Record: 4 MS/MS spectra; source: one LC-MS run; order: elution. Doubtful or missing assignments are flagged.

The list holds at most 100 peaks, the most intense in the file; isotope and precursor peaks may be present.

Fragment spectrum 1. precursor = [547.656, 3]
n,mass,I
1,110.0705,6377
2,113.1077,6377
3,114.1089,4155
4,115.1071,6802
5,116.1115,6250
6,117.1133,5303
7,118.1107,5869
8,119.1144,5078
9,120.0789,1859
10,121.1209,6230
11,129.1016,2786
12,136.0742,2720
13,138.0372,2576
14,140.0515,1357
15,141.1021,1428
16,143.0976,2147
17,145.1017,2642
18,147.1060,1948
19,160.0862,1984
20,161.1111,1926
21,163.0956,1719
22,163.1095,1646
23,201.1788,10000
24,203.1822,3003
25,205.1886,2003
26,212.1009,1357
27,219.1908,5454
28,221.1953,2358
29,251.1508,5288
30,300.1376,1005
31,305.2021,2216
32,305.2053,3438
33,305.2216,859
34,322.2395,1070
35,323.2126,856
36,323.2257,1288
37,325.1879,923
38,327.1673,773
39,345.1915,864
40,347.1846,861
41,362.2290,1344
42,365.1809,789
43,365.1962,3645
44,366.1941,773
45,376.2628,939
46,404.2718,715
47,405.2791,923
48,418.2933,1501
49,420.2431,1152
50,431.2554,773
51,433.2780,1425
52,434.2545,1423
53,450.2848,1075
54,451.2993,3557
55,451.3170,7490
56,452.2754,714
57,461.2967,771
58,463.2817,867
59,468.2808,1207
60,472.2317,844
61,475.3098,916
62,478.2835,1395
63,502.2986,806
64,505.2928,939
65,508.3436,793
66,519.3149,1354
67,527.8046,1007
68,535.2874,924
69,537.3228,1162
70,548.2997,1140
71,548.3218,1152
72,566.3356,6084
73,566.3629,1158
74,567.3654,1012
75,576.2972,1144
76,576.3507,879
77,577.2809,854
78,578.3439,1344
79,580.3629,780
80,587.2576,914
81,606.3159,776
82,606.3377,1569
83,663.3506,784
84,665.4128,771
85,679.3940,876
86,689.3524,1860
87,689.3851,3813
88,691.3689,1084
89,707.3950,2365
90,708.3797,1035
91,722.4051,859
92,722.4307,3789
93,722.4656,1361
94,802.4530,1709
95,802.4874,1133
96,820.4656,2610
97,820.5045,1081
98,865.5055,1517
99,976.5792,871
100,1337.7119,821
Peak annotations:
- imm(H), 110.0705
- tag reporter, 113.1077
- tag reporter, 114.1089
- tag reporter, 115.1071
- tag reporter, 116.1115
- tag reporter, 117.1133
- tag reporter, 118.1107
- tag reporter, 119.1144
- tag reporter, 121.1209
- b2, 251.1508
- b7-H2O++, 345.1915
- b3-H2O, 347.1846
- b3, 365.1962
- a4, 450.2848
- y1, 451.3170
- b4, 478.2835
- y2, 566.3356
- a6, 578.3439
- b6, 606.3377
- y3, 665.4128
- a7, 679.3940
- b7-H2O, 689.3851
- b7, 707.3950
- y4, 722.4307
- b8-H2O, 802.4530
- b8, 820.4656
Proposed sequence: IHNIGATLVGVDK[iTRAQ8plex] [99%]
Cleavages seen: 10 of 12

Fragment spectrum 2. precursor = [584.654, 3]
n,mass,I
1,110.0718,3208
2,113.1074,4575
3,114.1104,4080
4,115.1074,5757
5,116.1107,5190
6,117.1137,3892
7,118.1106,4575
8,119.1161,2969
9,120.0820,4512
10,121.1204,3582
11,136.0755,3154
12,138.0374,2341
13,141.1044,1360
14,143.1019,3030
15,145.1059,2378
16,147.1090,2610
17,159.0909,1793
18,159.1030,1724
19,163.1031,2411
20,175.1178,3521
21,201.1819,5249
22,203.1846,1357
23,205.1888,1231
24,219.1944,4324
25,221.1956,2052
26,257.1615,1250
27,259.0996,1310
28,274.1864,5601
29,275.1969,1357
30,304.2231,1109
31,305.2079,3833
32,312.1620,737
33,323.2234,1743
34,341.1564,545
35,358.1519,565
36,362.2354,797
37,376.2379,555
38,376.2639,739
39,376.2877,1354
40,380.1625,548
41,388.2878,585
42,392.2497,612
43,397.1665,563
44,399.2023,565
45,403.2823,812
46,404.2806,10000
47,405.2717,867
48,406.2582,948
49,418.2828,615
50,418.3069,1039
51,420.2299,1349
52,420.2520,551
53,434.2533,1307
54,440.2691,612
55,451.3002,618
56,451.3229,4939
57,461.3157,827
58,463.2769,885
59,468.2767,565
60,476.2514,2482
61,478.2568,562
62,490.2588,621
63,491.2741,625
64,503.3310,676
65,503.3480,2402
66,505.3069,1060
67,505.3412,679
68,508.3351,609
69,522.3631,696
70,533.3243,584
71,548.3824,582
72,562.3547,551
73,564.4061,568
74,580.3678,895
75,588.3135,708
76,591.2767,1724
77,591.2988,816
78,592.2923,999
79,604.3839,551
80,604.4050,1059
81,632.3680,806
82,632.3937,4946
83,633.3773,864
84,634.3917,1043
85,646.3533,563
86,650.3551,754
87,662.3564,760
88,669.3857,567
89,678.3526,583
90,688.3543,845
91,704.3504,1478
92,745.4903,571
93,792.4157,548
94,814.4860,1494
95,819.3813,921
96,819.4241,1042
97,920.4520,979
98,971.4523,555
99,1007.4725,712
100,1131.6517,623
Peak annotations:
- tag reporter, 113.1074
- tag reporter, 114.1104
- tag reporter, 115.1074
- tag reporter, 116.1107
- tag reporter, 117.1137
- tag reporter, 118.1106
- tag reporter, 119.1161
- tag reporter, 121.1204
- y1, 175.1178
- y2-NH3, 257.1615
- y2, 274.1864
- a1, 376.2877
- b1, 404.2806
- y4, 476.2514
- b2, 503.3480
- y5, 591.2767
- a3, 604.4050
- b3, 632.3937
- y6, 704.3504
- b4, 745.4903
- b5-H2O, 814.4860
- y7, 819.3813
- y9, 1007.4725
Proposed sequence: [iTRAQ8plex]-VVELSTN[Deamidated]IDSDVR [65%] or [iTRAQ8plex]-VVELSTNIDSDVR picked at isotope +1 [20%]

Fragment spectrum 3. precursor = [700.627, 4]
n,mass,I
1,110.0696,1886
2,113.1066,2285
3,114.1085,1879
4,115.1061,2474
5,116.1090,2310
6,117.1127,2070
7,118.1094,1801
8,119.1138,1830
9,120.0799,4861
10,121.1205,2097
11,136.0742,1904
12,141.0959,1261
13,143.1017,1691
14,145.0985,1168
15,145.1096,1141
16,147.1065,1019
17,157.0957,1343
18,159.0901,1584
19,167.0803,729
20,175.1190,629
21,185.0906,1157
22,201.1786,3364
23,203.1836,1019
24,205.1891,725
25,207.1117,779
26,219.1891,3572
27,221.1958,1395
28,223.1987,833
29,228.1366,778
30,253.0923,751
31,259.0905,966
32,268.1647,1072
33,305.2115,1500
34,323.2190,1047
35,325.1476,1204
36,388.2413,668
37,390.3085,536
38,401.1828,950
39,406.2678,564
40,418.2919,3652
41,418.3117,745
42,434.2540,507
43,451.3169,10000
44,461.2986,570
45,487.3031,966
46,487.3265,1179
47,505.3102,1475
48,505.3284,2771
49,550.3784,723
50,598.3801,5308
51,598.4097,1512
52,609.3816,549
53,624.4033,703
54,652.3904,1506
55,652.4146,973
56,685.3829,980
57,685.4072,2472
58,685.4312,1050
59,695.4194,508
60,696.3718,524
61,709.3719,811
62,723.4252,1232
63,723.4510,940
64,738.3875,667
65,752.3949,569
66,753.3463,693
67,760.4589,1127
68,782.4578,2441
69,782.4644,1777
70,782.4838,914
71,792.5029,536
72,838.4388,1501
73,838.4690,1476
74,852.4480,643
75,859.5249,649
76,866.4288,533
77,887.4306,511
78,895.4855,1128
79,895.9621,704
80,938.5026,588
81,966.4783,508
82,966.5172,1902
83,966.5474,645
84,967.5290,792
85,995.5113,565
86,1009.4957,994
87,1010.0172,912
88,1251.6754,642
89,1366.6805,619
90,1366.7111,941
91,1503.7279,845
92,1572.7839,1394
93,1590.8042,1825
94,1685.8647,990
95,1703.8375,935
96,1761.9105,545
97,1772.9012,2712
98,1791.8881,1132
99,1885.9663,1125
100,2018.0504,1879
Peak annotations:
- imm(H), 110.0696
- tag reporter, 113.1066
- tag reporter, 114.1085
- tag reporter, 115.1061
- tag reporter, 116.1090
- tag reporter, 117.1127
- tag reporter, 118.1094
- tag reporter, 119.1138
- tag reporter, 121.1205
- PS-CO internal, 157.0957
- imm(W), 159.0901
- PS-H2O internal, 167.0803
- PS internal, 185.0906
- DH internal, 253.0923
- whole tag, 305.2115
- a1, 390.3085
- WVD internal, 401.1828
- b1, 418.2919
- y1, 451.3169
- b2-H2O, 487.3265
- y6++, 505.3102
- b2, 505.3284
- y2, 598.3801
- a3, 624.4033
- b3, 652.3904
- y3, 685.4072
- precursor-NH3++++, 696.3718
- b4, 723.4252
- b11++, 752.3949
- y4, 782.4644
- b5, 838.4690
- b13++, 852.4480
- b14-NH3++, 887.4306
- b6, 895.4855
- b14++, 895.9621
- b7, 966.5172
- b7 isotope, 967.5290
- b16++, 1009.4957
- b9, 1251.6754
- b10, 1366.6805
- b11, 1503.7279
- b12-H2O, 1572.7839
- b12, 1590.8042
- b13-H2O, 1685.8647
- b13, 1703.8375
- b14-H2O, 1772.9012
- b15-H2O, 1885.9663
- b16, 2018.0504
Proposed sequence: [iTRAQ8plex]-LSFAN[Deamidated]GAWVDHSLSLNPSFK[iTRAQ8plex] [99%]
Cleavages seen: 17 of 19
Source protein: Serpin domain-containing protein (Ahy_A01g004462, A0A445EW59)
Organism: Arachis hypogaea

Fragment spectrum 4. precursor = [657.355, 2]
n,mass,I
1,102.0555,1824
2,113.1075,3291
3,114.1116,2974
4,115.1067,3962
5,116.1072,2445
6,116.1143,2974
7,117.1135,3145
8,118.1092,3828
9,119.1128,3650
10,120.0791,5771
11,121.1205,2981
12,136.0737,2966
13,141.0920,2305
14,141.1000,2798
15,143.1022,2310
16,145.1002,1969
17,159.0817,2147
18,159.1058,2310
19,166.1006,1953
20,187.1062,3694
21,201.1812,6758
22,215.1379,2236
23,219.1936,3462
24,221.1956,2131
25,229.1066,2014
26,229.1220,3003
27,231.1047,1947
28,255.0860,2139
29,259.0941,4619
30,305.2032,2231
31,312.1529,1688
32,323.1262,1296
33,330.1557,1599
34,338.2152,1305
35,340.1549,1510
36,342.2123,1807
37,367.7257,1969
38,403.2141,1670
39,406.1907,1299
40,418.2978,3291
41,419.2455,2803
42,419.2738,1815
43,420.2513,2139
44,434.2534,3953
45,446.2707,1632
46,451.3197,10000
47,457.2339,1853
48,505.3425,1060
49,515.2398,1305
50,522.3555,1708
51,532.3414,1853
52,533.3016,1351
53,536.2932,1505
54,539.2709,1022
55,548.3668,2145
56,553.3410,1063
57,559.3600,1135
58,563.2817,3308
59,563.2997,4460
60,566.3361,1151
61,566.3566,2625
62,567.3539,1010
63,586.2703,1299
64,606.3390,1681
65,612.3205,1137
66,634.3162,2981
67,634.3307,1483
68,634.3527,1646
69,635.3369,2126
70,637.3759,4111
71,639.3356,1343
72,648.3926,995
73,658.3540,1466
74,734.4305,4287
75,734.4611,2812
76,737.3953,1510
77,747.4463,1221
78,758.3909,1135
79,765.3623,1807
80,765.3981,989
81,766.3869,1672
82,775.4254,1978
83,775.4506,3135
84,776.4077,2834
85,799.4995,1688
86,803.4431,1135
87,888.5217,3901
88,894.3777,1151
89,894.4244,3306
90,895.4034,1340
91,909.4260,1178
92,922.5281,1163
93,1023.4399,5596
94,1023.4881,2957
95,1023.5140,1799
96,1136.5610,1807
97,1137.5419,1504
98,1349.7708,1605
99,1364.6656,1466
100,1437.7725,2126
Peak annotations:
- imm(E), 102.0555
- tag reporter, 113.1075
- tag reporter, 114.1116
- tag reporter, 115.1067
- tag reporter, 116.1072
- tag reporter, 116.1143
- tag reporter, 117.1135
- tag reporter, 118.1092
- tag reporter, 119.1128
- tag reporter, 121.1205
- b1, 434.2534
- y4-NH3, 515.2398
- b3, 648.3926
- y6-H2O, 758.3909
- y6, 776.4077
- b6, 1023.4881
- b7, 1136.5610
Proposed sequence: [iTRAQ8plex]-ETLMDELR picked at isotope +3 [30%]

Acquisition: Species sampled: Arachis hypogaea. Recorded for this sample: run type: fraction series; material: shell; extract: high-pH reversed-phase peptide fraction; itraq channels: mixed treatment conditions. The proteins had been digested by trypsin. The peptides were measured on TripleTOF 5600.